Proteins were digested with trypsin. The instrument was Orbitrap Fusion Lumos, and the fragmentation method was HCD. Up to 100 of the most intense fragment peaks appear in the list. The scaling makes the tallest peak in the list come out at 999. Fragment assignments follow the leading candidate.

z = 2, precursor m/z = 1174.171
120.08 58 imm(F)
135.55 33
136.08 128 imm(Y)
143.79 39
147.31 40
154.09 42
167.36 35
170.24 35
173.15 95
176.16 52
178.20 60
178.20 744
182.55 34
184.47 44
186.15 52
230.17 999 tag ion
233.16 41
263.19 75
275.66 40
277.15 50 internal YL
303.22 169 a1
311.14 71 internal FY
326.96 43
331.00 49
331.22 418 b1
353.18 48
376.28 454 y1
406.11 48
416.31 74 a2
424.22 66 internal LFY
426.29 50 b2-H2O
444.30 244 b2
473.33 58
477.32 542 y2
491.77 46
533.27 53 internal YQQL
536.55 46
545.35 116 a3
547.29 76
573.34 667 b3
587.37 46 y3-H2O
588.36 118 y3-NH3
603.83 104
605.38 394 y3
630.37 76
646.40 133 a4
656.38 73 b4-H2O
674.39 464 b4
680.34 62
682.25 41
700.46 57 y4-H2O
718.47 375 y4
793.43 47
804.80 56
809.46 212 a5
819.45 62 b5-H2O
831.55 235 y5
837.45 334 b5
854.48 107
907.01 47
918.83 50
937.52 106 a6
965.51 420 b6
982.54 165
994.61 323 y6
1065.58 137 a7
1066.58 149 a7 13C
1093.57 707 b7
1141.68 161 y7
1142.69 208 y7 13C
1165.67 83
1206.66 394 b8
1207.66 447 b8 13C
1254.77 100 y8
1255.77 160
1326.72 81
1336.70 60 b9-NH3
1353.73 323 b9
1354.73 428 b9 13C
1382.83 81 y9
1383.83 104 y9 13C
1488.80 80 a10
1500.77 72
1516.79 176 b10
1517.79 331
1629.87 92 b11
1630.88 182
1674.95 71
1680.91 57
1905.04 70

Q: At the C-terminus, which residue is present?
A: Lysine (K)

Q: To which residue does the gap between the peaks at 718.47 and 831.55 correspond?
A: The spacing comes out at 113.08. That corresponds to leucine or isoleucine (L/I), residue mass 113.08.

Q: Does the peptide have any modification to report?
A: Yes, list a TMT 6/10/11-plex tag on the N-terminus and a TMT 6/10/11-plex tag on K15.

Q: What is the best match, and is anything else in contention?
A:
1) [TMT6plex]-TLETYQQLFYLLQTK[TMT6plex] (prob. 0.99)